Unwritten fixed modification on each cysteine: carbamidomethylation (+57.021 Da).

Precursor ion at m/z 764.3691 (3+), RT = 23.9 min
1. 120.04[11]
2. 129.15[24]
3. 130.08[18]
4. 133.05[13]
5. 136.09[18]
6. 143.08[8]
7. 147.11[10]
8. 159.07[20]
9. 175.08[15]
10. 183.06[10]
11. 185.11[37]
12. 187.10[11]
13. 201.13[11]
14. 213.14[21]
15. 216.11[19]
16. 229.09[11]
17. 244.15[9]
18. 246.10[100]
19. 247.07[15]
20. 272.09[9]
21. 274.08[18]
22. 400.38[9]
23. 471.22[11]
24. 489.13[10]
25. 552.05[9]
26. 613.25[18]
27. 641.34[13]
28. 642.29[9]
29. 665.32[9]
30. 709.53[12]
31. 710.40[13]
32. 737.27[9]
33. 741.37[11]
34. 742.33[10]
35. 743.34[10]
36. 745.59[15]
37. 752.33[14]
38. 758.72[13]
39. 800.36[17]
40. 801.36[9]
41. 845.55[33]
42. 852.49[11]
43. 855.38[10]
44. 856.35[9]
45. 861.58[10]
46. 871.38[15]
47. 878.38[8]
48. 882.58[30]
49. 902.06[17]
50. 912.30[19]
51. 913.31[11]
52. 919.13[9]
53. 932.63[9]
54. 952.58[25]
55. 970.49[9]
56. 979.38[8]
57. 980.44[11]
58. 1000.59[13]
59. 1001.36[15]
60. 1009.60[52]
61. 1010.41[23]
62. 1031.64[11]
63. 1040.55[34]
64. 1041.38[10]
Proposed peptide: CINTIAEAHGGAAICSLEFTR, probability 99%
Mods: only the fixed ones
Formula: C96H155N29O32S2
Monoisotopic mass: 2290.0834 Da
Error: +0.9 ppm
Matched intensity: 39%
Cleavages seen: 11 of 20
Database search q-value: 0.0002
Order not shown by the fragments: C1-I2, A6-E7, A8-H9, G11-I14, L17-T20
Fragment annotation:
120.04  Imm-F
133.05  a1
175.08  y1
246.10  a2
274.08  b2
489.13  b4
613.25  y11^2+
641.34  y12^2+
665.32  y5
745.59  y14^2+
752.33  y6
845.55  y16^2+
855.38  b8-18
902.06  y17^2+
912.30  y7
913.31  y7 isotope
952.58  y18^2+
1009.60  y19^2+

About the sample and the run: The study's record names Drosophila melanogaster and Homo sapiens. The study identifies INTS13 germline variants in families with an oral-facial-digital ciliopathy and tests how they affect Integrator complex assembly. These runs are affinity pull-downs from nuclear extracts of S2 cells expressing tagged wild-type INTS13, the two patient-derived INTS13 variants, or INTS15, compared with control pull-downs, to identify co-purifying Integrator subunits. Nuclear extracts, anti-FLAG agarose immunoprecipitation, S-Trap digestion with trypsin; nanoLC-MS/MS on C18 PepMap column, Orbitrap Fusion, positive mode top-speed DDA with ion-trap CID MS/MS, label free. Experimental condition: strain: S2. The peptides come from proteins digested with trypsin. Analysis was carried out on Orbitrap Fusion. MS2 resolution: low (0.5 m/z tolerance).